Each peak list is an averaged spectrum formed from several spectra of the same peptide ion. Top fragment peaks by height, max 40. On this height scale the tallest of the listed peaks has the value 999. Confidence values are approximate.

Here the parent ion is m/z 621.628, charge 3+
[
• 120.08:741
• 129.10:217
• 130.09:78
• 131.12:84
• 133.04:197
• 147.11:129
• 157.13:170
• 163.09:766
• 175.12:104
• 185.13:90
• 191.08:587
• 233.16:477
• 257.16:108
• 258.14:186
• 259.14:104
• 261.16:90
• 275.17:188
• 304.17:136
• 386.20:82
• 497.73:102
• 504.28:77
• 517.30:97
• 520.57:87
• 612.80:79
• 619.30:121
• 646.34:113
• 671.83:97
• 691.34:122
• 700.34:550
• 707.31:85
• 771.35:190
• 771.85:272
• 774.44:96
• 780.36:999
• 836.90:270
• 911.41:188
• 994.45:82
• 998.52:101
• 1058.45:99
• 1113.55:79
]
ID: [Carbamyl]-FIC[Carbamidomethyl]GTQDSHKELEQK
Posterior probability: 99%
Calculated monoisotopic mass: 1861.8629 Da | Explained intensity: 78% | Organism: Escherichia coli
Labelled peaks: imm(F) 120.08 | y1-H2O 129.10 | y1-NH3 130.09 | imm(C(cam)) 133.04 | y1 147.11 | a1 163.09 | b1 191.08 | y2-H2O 257.16 | y2-NH3 258.14 | y2 275.17 | b2 304.17 | y3-H2O 386.20 | y4 517.30 | y13 3+ 520.57 | y10-NH3 2+ 612.80 | y5 646.34 | y11 2+ 671.83 | y12-H2O 2+ 691.34 | y12 2+ 700.34 | y13-H2O 2+ 771.35 | y13-NH3 2+ 771.85 | y6 774.44 | y13 2+ 780.36 | y14 2+ 836.90 | y8 998.52 | y9 1113.55

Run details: In terms of species, the sample is from Escherichia coli. Fragmentation: HCD.